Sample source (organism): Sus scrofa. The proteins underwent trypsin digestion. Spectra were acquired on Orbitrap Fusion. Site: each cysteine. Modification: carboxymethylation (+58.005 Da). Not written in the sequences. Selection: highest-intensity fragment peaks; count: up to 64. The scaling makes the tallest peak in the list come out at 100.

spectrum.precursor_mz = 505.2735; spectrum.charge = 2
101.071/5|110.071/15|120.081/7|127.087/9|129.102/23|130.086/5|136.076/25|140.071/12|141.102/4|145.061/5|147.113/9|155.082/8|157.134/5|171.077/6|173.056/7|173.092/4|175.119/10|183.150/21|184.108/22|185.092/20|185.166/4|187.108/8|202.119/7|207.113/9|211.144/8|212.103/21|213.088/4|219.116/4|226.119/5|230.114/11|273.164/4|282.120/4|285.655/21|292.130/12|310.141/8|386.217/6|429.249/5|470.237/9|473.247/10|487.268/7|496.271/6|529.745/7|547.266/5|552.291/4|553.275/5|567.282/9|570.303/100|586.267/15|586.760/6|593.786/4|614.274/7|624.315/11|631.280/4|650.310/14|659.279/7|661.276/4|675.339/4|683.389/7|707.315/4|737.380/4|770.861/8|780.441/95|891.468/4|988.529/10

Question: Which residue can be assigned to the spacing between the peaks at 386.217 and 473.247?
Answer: A gap of 87.030 fits serine (S), residue mass 87.032.

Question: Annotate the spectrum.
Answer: y1 175.12, y4 386.22, y5 473.25, y6 570.30, y6++ 285.66, y7 683.39, y8 780.44, b2 230.11, y6-H2O 552.29, y6-NH3 553.28, b2-H2O 212.10, b2-NH3 213.09, b3-NH3 310.14, a1 101.07, a2 202.12, precursor-H2O++ 496.27, int(GP-CO) 127.09, int(SG) 145.06, int(GP) 155.08, int(PL-CO) 183.15, int(PS) 185.09, int(PL) 211.14

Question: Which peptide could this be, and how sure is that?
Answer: QTPLPSGPGR (99%)